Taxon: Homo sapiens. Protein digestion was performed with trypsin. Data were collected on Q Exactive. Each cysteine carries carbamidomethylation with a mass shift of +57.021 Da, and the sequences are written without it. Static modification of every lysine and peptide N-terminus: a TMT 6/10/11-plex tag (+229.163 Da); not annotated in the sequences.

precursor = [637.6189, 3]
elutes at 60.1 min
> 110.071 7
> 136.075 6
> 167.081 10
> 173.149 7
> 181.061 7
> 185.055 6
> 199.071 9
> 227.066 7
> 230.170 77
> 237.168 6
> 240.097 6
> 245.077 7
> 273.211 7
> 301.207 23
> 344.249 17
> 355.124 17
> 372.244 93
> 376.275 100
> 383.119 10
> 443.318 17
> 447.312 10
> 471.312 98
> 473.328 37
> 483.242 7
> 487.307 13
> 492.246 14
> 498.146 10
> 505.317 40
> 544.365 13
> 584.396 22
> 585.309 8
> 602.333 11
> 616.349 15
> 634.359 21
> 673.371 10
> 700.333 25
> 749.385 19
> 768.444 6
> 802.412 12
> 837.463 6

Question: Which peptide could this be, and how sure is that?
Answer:
  AAVLS[Phospho]DS[Phospho]EDEEK, 99%

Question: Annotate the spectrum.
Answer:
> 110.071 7 [none]
> 136.075 6 [none]
> 167.081 10 [none]
> 173.149 7 [none]
> 181.061 7 [none]
> 185.055 6 [none]
> 199.071 9 [none]
> 227.066 7 [int. ED-H2O]
> 230.170 77 [intact tag]
> 237.168 6 [none]
> 240.097 6 [none]
> 245.077 7 [int. ED]
> 273.211 7 [a1]
> 301.207 23 [b1]
> 344.249 17 [a2]
> 355.124 17 [none]
> 372.244 93 [b2]
> 376.275 100 [y1]
> 383.119 10 [none]
> 443.318 17 [a3]
> 447.312 10 [none]
> 471.312 98 [b3]
> 473.328 37 [none]
> 483.242 7 [none]
> 487.307 13 [y2-H2O]
> 492.246 14 [none]
> 498.146 10 [none]
> 505.317 40 [y2]
> 544.365 13 [none]
> 584.396 22 [b4]
> 585.309 8 [none]
> 602.333 11 [none]
> 616.349 15 [y3-H2O]
> 634.359 21 [y3]
> 673.371 10 [none]
> 700.333 25 [none]
> 749.385 19 [y4]
> 768.444 6 [b6-H3PO4]
> 802.412 12 [none]
> 837.463 6 [none]